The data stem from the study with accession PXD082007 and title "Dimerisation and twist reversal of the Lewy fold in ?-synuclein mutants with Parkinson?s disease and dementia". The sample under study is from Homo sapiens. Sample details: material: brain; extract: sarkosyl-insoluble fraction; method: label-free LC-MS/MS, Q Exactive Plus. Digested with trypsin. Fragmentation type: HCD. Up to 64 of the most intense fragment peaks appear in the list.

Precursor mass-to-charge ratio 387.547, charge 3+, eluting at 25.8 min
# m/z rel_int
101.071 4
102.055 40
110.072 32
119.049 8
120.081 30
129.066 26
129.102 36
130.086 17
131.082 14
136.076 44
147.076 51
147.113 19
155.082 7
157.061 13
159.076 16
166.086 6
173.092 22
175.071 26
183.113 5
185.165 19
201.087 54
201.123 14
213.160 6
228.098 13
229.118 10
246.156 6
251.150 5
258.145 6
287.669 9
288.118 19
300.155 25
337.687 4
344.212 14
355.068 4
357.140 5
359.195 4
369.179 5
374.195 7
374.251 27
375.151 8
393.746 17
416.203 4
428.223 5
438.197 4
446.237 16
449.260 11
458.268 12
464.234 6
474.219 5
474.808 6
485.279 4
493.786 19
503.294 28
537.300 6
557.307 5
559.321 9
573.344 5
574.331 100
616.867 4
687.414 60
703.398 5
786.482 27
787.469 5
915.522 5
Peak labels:
ion	m/z
y1 +K	147.113
y3 +AR	374.251
y4 +Q[+0.9840]	503.294
y5 +A	574.331
y5^2	287.669
y6 +I	687.414
y6^2	344.212
y7 +V	786.482
y7^2	393.746
y8 +E	915.522
y8^2	458.268
y9^2 +A	493.786
y10^2 +S	537.300
b2 +SS	175.071
b4 +AE	375.151
b5 +V	474.219
y1-H2O	129.102
y1-NH3	130.086
y4-H2O	485.279
y5-NH3	557.307
y8-H2O^2	449.260
b2-H2O	157.061
b3-H2O	228.098
b4-H2O	357.140
a2	147.076
internal SA-CO	131.082
internal SA	159.076
internal AE-CO	173.092
internal VI-CO	185.165
internal AE	201.087
internal EV-CO	201.123
internal VI	213.160
internal EV	229.118
internal SAE	288.118
internal AEV	300.155
internal AQ[+0.9840]AR	428.223
immonium E	102.055
Suggested sequence: SSAEVIAQ[+0.9840]ARK
Reliability: high
Modifications: deamidation on Q8
Elemental formula: C48H85N15O18
Share of listed intensity explained: 75%
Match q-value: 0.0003
Source protein: Dihydropyrimidinase-related protein 2 (DPYSL2, Q16555)
Position in protein: 259-269
Species: Homo sapiens
Observed mass: 1159.619 Da
Order taken from the database: A9-R10